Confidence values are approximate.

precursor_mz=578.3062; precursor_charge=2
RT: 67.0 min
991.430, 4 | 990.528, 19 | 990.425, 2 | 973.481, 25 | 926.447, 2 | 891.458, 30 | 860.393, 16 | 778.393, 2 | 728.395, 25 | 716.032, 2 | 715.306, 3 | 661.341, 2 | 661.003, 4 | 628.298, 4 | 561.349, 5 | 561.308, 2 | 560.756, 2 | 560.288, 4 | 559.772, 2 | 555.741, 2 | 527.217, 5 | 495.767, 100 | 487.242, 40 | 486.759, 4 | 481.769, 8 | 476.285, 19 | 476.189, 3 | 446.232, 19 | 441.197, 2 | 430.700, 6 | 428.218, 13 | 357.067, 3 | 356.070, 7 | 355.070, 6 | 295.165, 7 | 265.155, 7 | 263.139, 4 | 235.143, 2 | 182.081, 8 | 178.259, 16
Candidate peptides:
  RESELIYVF, 0.90
Mods: none
Calculated mass: 1154.5972 Da
Intensity explained: 51%
Bonds covered: 3 of 8
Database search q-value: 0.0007
Protein's organism: Homo sapiens
Precursor neutral mass: 1154.598 Da
Order not fixed by the main ion series: R1-I6
Explained peaks:
mz,ion
235.14,int. YV-CO
263.14,int. YV
265.16,y2
428.22,y3
446.23,b7^2
486.76,b8-H2O^2
495.77,b8^2
728.40,b6
891.46,b7
990.53,b8

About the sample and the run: The sample was sourced from Homo sapiens. Sample conditions: material: brain tumor tissue; clinical group: medulloblastoma; extract: HLA class I immunoprecipitation (W6/32). Take into account that no protease digestion was applied to these peptides. Which instrument and fragmentation? Orbitrap Fusion Lumos and CID.